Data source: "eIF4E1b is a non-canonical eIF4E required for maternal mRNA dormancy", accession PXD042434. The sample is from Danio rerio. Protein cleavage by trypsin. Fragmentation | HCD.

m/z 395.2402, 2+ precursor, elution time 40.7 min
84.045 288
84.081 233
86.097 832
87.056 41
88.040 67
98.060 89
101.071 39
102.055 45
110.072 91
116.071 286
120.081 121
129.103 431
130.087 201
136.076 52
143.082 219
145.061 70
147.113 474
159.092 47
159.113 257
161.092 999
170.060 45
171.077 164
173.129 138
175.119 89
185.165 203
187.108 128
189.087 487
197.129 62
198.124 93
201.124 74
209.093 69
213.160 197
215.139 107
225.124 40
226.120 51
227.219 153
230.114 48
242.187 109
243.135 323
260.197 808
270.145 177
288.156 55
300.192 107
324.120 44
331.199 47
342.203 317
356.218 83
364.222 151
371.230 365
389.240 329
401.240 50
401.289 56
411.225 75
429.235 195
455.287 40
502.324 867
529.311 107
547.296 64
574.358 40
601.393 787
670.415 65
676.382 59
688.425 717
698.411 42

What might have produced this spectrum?
TSVIELK
Assignment confidence: 99%

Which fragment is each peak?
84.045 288 imm(E-H2O)
84.081 233 imm(K-NH3)
86.097 832 imm(L/I)
87.056 41 ?
88.040 67 ?
98.060 89 ?
101.071 39 ?
102.055 45 imm(E)
110.072 91 ?
116.071 286 ?
120.081 121 ?
129.103 431 y1-H2O
130.087 201 y1-NH3
136.076 52 ?
143.082 219 ?
145.061 70 ?
147.113 474 y1
159.092 47 ?
159.113 257 int. SV-CO
161.092 999 a2
170.060 45 ?
171.077 164 b2-H2O
173.129 138 ?
175.119 89 ?
185.165 203 int. VI-CO
187.108 128 int. SV
189.087 487 b2
197.129 62 ?
198.124 93 ?
201.124 74 ?
209.093 69 ?
213.160 197 int. VI
215.139 107 int. IE-CO
225.124 40 int. IE-H2O
226.120 51 ?
227.219 153 ?
230.114 48 ?
242.187 109 y2-H2O
243.135 323 int. IE
260.197 808 y2
270.145 177 b3-H2O
288.156 55 b3
300.192 107 int. SVI
324.120 44 ?
331.199 47 ?
342.203 317 int. VIE
356.218 83 int. IEL
364.222 151 ?
371.230 365 y3-H2O
389.240 329 y3
401.240 50 b4
401.289 56 ?
411.225 75 ?
429.235 195 int. SVIE
455.287 40 int. VIEL
502.324 867 y4
529.311 107 ?
547.296 64 ?
574.358 40 ?
601.393 787 y5
670.415 65 y6-H2O
676.382 59 ?
688.425 717 y6
698.411 42 ?

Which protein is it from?
Uncharacterized protein si:dkey-88l16.3 isoform X1 (si:dkey-88l16.3, A0AC58GLH5), residues 3647 to 3653; number of other genes with the same peptide: 1.